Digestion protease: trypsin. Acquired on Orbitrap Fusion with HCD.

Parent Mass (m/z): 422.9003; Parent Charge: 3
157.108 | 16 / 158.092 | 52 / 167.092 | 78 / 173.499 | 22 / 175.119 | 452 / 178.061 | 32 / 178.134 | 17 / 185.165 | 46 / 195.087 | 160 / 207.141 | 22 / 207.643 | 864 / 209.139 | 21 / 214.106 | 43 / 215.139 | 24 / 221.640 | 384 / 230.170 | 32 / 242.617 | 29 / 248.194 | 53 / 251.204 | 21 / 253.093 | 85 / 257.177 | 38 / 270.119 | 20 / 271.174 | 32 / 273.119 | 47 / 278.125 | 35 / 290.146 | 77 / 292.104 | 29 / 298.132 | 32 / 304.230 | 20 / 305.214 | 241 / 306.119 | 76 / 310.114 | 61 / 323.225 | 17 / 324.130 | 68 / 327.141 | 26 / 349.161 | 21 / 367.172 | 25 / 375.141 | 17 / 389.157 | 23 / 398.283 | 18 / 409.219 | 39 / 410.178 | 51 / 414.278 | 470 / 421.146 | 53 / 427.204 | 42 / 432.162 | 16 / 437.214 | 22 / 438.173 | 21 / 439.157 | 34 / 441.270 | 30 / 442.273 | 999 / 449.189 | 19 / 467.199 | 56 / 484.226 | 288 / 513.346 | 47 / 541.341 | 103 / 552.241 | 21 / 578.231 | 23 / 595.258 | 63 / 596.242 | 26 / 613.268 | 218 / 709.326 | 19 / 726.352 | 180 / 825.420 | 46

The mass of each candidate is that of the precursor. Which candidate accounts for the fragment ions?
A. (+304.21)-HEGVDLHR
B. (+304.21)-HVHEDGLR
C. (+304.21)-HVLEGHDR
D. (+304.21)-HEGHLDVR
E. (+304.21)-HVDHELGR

Choose C, (+304.21)-HVLEGHDR.

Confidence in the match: 99%
Peak annotations: y_1 = 175.119, y_2 = 290.146, y_3 = 427.204, y_3(2+) = 214.106, y_4 = 484.226, y_4(2+) = 242.617, y_5 = 613.268, y_6 = 726.352, y_7 = 825.420, b_1 = 442.273, b_1(2+) = 221.640, b_2 = 541.341, b_2(2+) = 271.174, y_1-18 = 157.108, y_1-17 = 158.092, y_2-17 = 273.119, y_3-17 = 410.178, y_4-17 = 467.199, y_5-18 = 595.258, y_5-17 = 596.242, y_5-18(2+) = 298.132, y_6-17 = 709.326, a_1 = 414.278, a_2 = 513.346, internal GH-28 = 167.092, internal GH = 195.087, internal HD = 253.093, internal EGH-18 = 306.119, internal GHD = 310.114, internal EGH = 324.130, internal LEGH = 437.214, internal EGHD = 439.157, intact tag = 305.214